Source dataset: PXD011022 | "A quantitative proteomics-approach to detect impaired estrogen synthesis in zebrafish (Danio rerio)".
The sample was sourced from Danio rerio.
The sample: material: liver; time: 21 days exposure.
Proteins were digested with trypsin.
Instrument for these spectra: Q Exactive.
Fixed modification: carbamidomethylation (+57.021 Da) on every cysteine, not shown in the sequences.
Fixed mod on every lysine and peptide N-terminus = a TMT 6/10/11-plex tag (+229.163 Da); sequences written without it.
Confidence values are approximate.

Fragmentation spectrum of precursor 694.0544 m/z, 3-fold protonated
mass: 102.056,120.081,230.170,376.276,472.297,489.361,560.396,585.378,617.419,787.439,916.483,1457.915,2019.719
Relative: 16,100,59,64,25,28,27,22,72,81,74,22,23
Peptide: LEISDEFSEAIGALK
Estimated confidence: very strong, 99%
Modified residues: only the fixed ones
Monoisotopic mass: 2079.1505 Da
Matched intensity: 93%
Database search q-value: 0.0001
Protein: EH domain-containing protein 2b (ehd2b, Q6P3J7)
Position in protein: 192-206
Organism: Danio rerio
Matched peaks: 120.081 (imm(F)) | 787.439 (b5) | 916.483 (b6) | 617.419 (y4) | 376.276 (y1) | 230.170 (tag ion) | 489.361 (y2) | 560.396 (y3) | 472.297 (b2) | 585.378 (b3) | 102.056 (imm(E))